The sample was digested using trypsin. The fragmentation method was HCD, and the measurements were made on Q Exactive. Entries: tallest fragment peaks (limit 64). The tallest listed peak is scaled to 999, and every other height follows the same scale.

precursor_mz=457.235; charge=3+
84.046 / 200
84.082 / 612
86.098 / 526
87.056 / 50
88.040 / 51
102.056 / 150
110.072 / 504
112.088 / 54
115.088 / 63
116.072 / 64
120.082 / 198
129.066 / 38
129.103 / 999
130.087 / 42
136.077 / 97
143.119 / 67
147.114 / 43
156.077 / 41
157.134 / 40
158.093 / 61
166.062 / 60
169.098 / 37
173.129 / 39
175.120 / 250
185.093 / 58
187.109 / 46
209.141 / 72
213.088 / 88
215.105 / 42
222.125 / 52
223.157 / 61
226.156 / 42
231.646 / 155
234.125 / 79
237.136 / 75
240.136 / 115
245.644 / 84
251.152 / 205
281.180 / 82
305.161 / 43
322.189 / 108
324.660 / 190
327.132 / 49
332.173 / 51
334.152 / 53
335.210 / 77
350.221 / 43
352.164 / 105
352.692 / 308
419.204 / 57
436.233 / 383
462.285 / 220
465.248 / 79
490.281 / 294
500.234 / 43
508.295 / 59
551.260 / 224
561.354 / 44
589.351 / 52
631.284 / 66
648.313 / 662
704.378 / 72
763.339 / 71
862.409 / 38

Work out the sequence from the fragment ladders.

The precursor ion at m/z 457.235 carries charge 3+, so its neutral mass is 1368.683 Da.

y series read C-terminus first; origin at water plus a proton (19.018):
y1 175.120: +156.102 = R
y2 322.189: +147.069 = F
y3 436.233: +114.044 = N
y4 551.260: +115.027 = D
y5 648.313: +97.053 = P
y6 763.339: +115.026 = D
y7 862.409: +99.070 = V
Step from the final y ion to the whole peptide (MH+): 507.28 = an unassigned stretch

These steps get as far as {507.28}VDPDNFR, leaving the gaps open.

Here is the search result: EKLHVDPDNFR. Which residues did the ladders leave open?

- EKLH: calculated 507.281, observed 507.28
Total: 1368.679 Da calculated, 1368.683 Da from the precursor.

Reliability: 99%
Labelled peaks: 84.046 = imm(E-H2O), 84.082 = imm(K-NH3), 86.098 = imm(L/I), 87.056 = imm(N), 88.040 = imm(D), 102.056 = a1, 110.072 = imm(H), 112.088 = imm(R-NH3), 120.082 = imm(F), 158.093 = y1-NH3, 175.120 = y1, 185.093 = int DP-CO, 187.109 = int VD-CO, 209.141 = int HV-CO, 213.088 = int DP, 215.105 = int VD, 223.157 = int LH-CO, 237.136 = int HV, 240.136 = b2-H2O, 245.644 = b4-H2O 2+, 251.152 = int LH, 305.161 = y2-NH3, 322.189 = y2, 324.660 = y5 2+, 327.132 = int PDN, 350.221 = int LHV, 352.164 = int HVD, 352.692 = b6-H2O 2+, 419.204 = y3-NH3, 436.233 = y3, 465.248 = int LHVD, 490.281 = b4-H2O, 500.234 = y8 2+, 508.295 = b4, 551.260 = y4, 589.351 = b5-H2O, 631.284 = y5-NH3, 648.313 = y5, 704.378 = b6-H2O, 763.339 = y6, 862.409 = y7